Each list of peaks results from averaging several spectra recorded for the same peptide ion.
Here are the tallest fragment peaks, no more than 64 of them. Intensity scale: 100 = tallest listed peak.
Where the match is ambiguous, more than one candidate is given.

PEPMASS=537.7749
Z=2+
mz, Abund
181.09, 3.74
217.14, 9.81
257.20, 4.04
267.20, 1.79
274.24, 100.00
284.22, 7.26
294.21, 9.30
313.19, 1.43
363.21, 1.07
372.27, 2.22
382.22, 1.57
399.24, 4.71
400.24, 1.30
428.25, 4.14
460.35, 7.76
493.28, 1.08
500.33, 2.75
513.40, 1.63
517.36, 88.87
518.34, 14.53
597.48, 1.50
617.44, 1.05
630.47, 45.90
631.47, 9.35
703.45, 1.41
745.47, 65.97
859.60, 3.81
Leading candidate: ESIDLGADVR (very high)
Molecular formula: C44H75N13O18; Intensity explained: 89%; Bonds covered: 6 of 9
Ion assignments: 274.24 (y2), 517.36 (y5), 745.47 (y7), 630.47 (y6), 518.34 (y5 13C), 217.14 (b2), 631.47 (y6 13C), 460.35 (y4), 428.25 (b4-NH3), 257.20 (y2-NH3), 500.33 (y5-NH3), 372.27 (y3-NH3)

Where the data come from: Sample organism: Zea mays. The peptide ions were fragmented by HCD. The fragment scans are low resolution (about ±0.5 m/z).